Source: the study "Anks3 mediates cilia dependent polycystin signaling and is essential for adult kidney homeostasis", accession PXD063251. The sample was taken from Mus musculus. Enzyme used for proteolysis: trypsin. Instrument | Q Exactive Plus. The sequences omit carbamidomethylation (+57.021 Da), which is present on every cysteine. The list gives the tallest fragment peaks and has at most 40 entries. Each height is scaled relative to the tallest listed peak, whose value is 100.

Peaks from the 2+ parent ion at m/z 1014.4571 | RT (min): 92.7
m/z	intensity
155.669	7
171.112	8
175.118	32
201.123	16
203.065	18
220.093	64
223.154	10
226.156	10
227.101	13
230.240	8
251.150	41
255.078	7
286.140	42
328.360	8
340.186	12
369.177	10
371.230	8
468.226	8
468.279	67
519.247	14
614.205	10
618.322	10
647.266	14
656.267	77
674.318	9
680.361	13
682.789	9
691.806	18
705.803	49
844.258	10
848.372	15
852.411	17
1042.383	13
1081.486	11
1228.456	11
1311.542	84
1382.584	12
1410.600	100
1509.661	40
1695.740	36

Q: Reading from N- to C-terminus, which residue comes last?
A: N (asparagine).

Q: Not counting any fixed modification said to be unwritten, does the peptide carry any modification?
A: None to report.

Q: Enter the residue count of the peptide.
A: A total of 19 residues.

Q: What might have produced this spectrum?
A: KPELPDGDNDDDVVADISN
Estimated probability: 99%
Could also be: none in contention

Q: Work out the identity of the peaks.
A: 171.112: VA internal; 201.123: IS internal; 203.065: y2-NH3; 220.093: y2; 226.156: b2; 227.101: PE internal; 286.140: VAD internal; 340.186: PEL internal; 468.279: b4; 519.247: y5; 614.205: PDGDND internal; 647.266: b12-H2O²⁺; 656.267: b12²⁺; 680.361: b6; 705.803: b13²⁺; 848.372: b16²⁺; 852.411: b8; 1081.486: b10; 1311.542: b12; 1410.600: b13; 1509.661: b14; 1695.740: b16